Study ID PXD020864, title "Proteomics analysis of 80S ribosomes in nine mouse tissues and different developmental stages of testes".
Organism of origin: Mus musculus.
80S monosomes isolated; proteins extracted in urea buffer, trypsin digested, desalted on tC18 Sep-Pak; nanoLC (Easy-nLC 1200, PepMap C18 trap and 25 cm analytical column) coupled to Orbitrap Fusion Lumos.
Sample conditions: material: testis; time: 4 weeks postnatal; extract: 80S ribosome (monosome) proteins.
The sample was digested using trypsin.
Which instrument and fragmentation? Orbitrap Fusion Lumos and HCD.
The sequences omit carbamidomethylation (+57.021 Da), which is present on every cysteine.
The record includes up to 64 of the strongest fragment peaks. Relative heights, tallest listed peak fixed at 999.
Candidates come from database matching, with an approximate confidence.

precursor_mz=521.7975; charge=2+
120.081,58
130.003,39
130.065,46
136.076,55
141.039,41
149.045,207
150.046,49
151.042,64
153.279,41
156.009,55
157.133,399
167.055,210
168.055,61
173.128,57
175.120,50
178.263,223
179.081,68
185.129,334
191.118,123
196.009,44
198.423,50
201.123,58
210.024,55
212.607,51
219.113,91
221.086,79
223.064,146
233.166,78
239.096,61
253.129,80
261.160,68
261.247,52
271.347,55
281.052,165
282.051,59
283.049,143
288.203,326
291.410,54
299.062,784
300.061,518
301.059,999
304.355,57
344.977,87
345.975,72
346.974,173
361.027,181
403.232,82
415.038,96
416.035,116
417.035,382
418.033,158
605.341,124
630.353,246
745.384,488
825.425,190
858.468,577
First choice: ALLDQVDIR [0.99]
Modifications: none
Molecular formula: C45H79N13O15
Theoretical neutral mass: 1041.5819 Da
Precursor mass error: -1.4 ppm
Share of listed intensity explained: 27%
Source protein: Transmembrane protein 114 (Tmem114, Q9D563)
Location: 175-183
Measured neutral mass: 1041.580 Da
Residues the ladder does not order: A1-L2, Q5-V6
Labelled peaks:
157.133: a2
175.120: y1
185.129: b2
288.203: y2
403.232: y3
630.353: y5
745.384: y6
858.468: y7